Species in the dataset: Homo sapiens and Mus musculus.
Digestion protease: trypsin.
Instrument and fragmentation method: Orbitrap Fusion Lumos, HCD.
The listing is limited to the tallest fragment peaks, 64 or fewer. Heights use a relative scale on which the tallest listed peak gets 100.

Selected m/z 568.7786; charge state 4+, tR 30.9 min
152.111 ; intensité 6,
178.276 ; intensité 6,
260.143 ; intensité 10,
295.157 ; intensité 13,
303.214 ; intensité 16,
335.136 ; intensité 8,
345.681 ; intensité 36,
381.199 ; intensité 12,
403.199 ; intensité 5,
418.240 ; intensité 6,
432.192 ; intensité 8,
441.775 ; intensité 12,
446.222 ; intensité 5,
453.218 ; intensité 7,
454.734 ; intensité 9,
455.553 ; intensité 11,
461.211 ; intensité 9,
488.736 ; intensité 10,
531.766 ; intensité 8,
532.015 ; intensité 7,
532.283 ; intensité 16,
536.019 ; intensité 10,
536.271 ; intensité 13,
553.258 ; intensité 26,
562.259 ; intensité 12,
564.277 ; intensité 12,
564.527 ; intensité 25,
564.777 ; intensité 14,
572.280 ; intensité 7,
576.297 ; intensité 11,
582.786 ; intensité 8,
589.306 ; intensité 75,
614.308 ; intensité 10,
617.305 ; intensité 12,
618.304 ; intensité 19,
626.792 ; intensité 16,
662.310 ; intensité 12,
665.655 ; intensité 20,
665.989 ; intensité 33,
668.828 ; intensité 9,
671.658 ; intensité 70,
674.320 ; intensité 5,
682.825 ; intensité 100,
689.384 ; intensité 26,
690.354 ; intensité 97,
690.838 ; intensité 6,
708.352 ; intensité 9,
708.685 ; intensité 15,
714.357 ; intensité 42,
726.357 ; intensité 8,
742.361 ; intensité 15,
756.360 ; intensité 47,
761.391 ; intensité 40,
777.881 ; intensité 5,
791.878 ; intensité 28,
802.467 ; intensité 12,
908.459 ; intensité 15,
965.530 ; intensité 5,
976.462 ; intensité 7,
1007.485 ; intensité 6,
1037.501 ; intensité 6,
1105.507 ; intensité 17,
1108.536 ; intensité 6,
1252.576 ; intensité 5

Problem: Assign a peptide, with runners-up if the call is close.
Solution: MKGDYHRYLAEFATGNDRK
Match confidence: 99%

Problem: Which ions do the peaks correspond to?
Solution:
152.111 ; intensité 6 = y2++,
178.276 ; intensité 6 = ?,
260.143 ; intensité 10 = b2+,
295.157 ; intensité 13 = y5++,
303.214 ; intensité 16 = y2+,
335.136 ; intensité 8 = ?,
345.681 ; intensité 36 = y6++,
381.199 ; intensité 12 = y7++,
403.199 ; intensité 5 = ?,
418.240 ; intensité 6 = y3+,
432.192 ; intensité 8 = b4+,
441.775 ; intensité 12 = ?,
446.222 ; intensité 5 = y8-NH3++,
453.218 ; intensité 7 = ?,
454.734 ; intensité 9 = y8++,
455.553 ; intensité 11 = b11+++,
461.211 ; intensité 9 = ?,
488.736 ; intensité 10 = ?,
531.766 ; intensité 8 = ?,
532.015 ; intensité 7 = ?,
532.283 ; intensité 16 = y4+,
536.019 ; intensité 10 = y18++++,
536.271 ; intensité 13 = y18++++ M+1,
553.258 ; intensité 26 = ?,
562.259 ; intensité 12 = ?,
564.277 ; intensité 12 = p-H2O++++,
564.527 ; intensité 25 = p-NH3++++,
564.777 ; intensité 14 = p-NH3++++ M+1,
572.280 ; intensité 7 = y5-NH3+,
576.297 ; intensité 11 = ?,
582.786 ; intensité 8 = b9++,
589.306 ; intensité 75 = y5+,
614.308 ; intensité 10 = y15+++,
617.305 ; intensité 12 = ?,
618.304 ; intensité 19 = b10++,
626.792 ; intensité 16 = ?,
662.310 ; intensité 12 = ?,
665.655 ; intensité 20 = ?,
665.989 ; intensité 33 = ?,
668.828 ; intensité 9 = ?,
671.658 ; intensité 70 = y17+++,
674.320 ; intensité 5 = ?,
682.825 ; intensité 100 = b11++,
689.384 ; intensité 26 = ?,
690.354 ; intensité 97 = y6+,
690.838 ; intensité 6 = ?,
708.352 ; intensité 9 = ?,
708.685 ; intensité 15 = ?,
714.357 ; intensité 42 = y18+++,
726.357 ; intensité 8 = ?,
742.361 ; intensité 15 = ?,
756.360 ; intensité 47 = b12++,
761.391 ; intensité 40 = y7+,
777.881 ; intensité 5 = ?,
791.878 ; intensité 28 = b13++,
802.467 ; intensité 12 = ?,
908.459 ; intensité 15 = y8+,
965.530 ; intensité 5 = ?,
976.462 ; intensité 7 = ?,
1007.485 ; intensité 6 = ?,
1037.501 ; intensité 6 = y9+,
1105.507 ; intensité 17 = ?,
1108.536 ; intensité 6 = y10+,
1252.576 ; intensité 5 = ?
Apparently also in the isolation window: GNYILSAGVDK/2 at m/z 568.80, with 335.136 -> b3+; 576.297 -> y6+; 689.384 -> y7+; 802.467 -> y8+; 965.530 -> y9+